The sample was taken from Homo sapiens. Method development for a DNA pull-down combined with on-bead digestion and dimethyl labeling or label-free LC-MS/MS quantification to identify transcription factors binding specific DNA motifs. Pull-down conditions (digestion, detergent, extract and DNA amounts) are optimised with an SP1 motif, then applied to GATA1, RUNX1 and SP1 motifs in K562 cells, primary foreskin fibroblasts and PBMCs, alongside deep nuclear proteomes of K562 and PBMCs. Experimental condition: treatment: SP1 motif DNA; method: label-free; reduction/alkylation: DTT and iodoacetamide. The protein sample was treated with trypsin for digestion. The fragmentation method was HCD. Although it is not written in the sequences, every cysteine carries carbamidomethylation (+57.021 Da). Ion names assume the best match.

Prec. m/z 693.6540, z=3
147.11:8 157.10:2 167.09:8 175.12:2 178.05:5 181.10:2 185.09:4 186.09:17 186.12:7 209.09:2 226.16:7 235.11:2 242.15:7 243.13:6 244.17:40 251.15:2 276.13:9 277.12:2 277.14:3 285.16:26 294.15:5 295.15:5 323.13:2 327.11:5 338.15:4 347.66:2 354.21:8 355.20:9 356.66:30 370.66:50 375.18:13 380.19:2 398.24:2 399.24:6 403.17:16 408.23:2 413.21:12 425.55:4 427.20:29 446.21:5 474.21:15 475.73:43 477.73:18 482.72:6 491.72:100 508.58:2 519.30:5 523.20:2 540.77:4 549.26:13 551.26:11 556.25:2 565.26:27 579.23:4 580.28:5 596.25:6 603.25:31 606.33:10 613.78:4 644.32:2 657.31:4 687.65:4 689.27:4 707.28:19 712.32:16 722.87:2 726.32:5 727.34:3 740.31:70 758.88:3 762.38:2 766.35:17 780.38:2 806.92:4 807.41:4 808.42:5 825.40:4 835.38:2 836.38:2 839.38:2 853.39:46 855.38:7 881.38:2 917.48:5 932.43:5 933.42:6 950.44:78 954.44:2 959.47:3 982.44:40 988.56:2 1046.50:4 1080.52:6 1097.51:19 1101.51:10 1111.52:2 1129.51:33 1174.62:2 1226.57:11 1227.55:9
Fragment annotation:
mz,ion
491.72,b9++
950.44,y8
740.31,b7
370.66,b7++
853.39,b8
475.73,y8++
982.44,b9
244.17,y2
1129.51,b10
603.25,b6
427.20,b8++
565.26,b10++
707.28,PSCSFQ internal
1097.51,y9
766.35,y6
403.17,b4
712.32,a7
474.21,b5
375.18,a4
549.26,y9++
1226.57,b11
606.33,y5
1101.51,a10
355.20,y3-NH3
276.13,FQ internal
147.11,y1
354.21,y3-H2O
226.16,y2-H2O
243.13,LE internal
482.72,b9-H2O++
933.42,y8-NH3
446.21,a5
519.30,y4
932.43,y8-H2O
613.78,b11++
185.09,PS internal
657.31,b12++
579.23,PSCSF internal
825.40,a8
338.15,HAE internal
687.65,parent-H2O+++
954.44,a9
380.19,EHL internal
556.25,b10-H2O++
209.09,b2
523.20,CSFQ internal
157.10,PS-CO internal
235.11,SF internal
835.38,b8-H2O
181.10,a2
836.38,b8-NH3
251.15,HL internal
Assignment: (pyro)-QPGHAEHLEFPSCSFQPK
Chance of being right: 0.99
Elemental formula: C93H131N25O28S; Theoretical neutral mass: 2077.9316 Da; Mass error: +4.1 ppm; Matched intensity: 76%; Bonds covered: 14 of 17; From protein: Homeobox protein Hox-B9 (HOXB9, P17482); Order not fixed by the main ion series: Q1-P2, G3-H4, F15-Q16